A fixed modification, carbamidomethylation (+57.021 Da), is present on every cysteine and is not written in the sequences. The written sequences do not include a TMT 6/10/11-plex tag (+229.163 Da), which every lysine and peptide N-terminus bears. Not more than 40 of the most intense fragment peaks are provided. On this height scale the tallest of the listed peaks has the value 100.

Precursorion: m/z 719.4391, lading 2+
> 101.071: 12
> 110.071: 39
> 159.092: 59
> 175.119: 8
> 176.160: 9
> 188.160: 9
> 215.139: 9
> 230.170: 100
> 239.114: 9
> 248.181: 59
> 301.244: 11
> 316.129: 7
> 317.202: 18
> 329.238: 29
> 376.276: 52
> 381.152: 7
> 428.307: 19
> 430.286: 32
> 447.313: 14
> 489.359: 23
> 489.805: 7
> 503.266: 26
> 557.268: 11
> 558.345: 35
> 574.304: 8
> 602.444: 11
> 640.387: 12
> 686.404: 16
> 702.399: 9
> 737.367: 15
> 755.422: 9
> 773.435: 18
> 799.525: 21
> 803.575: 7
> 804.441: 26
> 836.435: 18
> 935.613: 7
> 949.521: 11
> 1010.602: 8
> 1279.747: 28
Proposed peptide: TGDAYVILK, confident
Modifications: only the fixed ones | Error: -0.6 ppm | Intensity explained: 33% | Backbone bonds with an ion: 6 of 8 | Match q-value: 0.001 | Specificity: one end was not made by the enzyme
Labelled peaks:
> 101.071: 12 n/a
> 110.071: 39 n/a
> 159.092: 59 n/a
> 175.119: 8 n/a
> 176.160: 9 n/a
> 188.160: 9 n/a
> 215.139: 9 n/a
> 230.170: 100 tag ion
> 239.114: 9 n/a
> 248.181: 59 n/a
> 301.244: 11 n/a
> 316.129: 7 n/a
> 317.202: 18 n/a
> 329.238: 29 n/a
> 376.276: 52 y1
> 381.152: 7 n/a
> 428.307: 19 n/a
> 430.286: 32 n/a
> 447.313: 14 n/a
> 489.359: 23 y2
> 489.805: 7 n/a
> 503.266: 26 b3
> 557.268: 11 n/a
> 558.345: 35 n/a
> 574.304: 8 b4
> 602.444: 11 y3
> 640.387: 12 n/a
> 686.404: 16 n/a
> 702.399: 9 n/a
> 737.367: 15 b5
> 755.422: 9 n/a
> 773.435: 18 n/a
> 799.525: 21 n/a
> 803.575: 7 n/a
> 804.441: 26 n/a
> 836.435: 18 b6
> 935.613: 7 y6
> 949.521: 11 b7
> 1010.602: 8 n/a
> 1279.747: 28 n/a

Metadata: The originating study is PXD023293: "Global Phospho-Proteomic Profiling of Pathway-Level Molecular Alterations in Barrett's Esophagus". The analysed material came from Homo sapiens. Biopsies lysed in 8 M urea, homogenized, reduced/alkylated, trypsin digested, TMT-11plex labelled and pooled; offline reverse-phase fractionation (discovery cohort); TiO2 phosphopeptide enrichment; Easy nLC 1200 nanoflow LC on Q Exactive HF-X, HCD; MaxQuant search. Conditions of this sample: material: esophageal biopsy; multiplexed: Barrett's esophagus, paired adjacent normal and non-Barrett's control biopsies. Protease used: trypsin. The mass spectrometer used for acquisition was Q Exactive HF-X. Fragment peaks have been charge-reduced to 1+ wherever their charge could be determined.